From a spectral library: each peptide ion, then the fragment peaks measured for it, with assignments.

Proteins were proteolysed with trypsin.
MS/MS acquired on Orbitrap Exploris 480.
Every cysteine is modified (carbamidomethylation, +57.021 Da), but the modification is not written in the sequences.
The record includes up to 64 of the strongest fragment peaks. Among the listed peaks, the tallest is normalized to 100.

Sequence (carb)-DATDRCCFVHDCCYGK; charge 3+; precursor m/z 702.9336
120.081  21 F immonium
129.102  20 y1-H2O
130.086  11 y1-NH3
133.043  10 C(cam) immonium
136.076  18 Y immonium
147.113  12 y1
159.040  8 b1
159.077  4
195.113  5
203.084  14
204.134  17 y2
213.123  41
226.742  7
226.773  12
230.078  4 b2
241.118  32
253.093  5
272.171  4
367.197  4 y3
371.240  5
446.238  6
527.226  4 y4
687.263  12 y5
697.260  8 p-NH3 3+
776.352  5
777.791  5
795.835  5
799.306  4
802.282  23 y6
825.302  7
831.314  5 y12 2+
848.296  4
859.355  6
877.378  14
917.364  4
922.316  13 b7
939.349  77 y7
1038.414  5 y8
1041.394  4 a8
1069.373  13 b8
1125.444  5
1140.453  11 a9
1151.428  5 b9-NH3
1168.443  13 b9
1169.461  7
1230.500  16
1305.512  7 b10
1359.555  11
1420.537  14 b11
1460.604  38
1580.582  11 b12
1607.662  77
1701.685  8
1712.616  13
1718.705  36
1735.730  50
1740.604  9 b13
1831.738  20
1849.752  12
1866.766  100
1948.756  31 y15
2063.767  37
2089.763  36
2106.778  68 p
Estimated confidence: very likely

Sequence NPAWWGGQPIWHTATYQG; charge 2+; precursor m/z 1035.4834
136.075  9 Y immonium
159.092  25 W immonium
169.097  5 internal PA
184.108  8 a2
186.087  9 y2-H2O
187.070  5 y2-NH3
195.076  14 b2-NH3
204.098  8 y2
212.103  100 b2
224.102  5
226.773  6
249.086  5
258.123  7 internal AW
265.130  14 b3-H2O
266.112  30 b3-NH3
283.140  74 b3
292.129  9 internal YQ
355.177  12 internal PAW
373.166  5 internal WW
424.197  8
429.189  5 internal WGGQ
441.224  13 a4
452.193  19 b4-NH3
469.218  32 b4
498.162  8
526.240  6
534.282  5 internal PIWH
627.304  6 a5
638.270  7 b5-NH3
655.298  11 b5
706.366  6 internal PIWHTA
759.341  6 y7-H2O
776.381  5
777.355  29 y7
786.375  6
789.404  5
807.411  7
877.433  6
897.405  7 b8
948.472  5
952.463  5
962.468  6
963.438  24 y8
970.485  7
1031.510  5
1049.513  6
1063.507  8
1098.545  10
1155.555  9 y10-H2O
1173.569  46 y10
1217.588  6
1284.617  8
1340.629  10 y12-H2O
1358.646  11 y12
1397.656  6 y13-H2O
1399.646  6
1415.672  50 y13
1417.662  10
1583.741  6 y14-H2O
1585.719  6 b14-NH3
1601.750  50 y14
1603.743  15
1787.827  19 y15
1789.816  5
Estimated confidence: near certain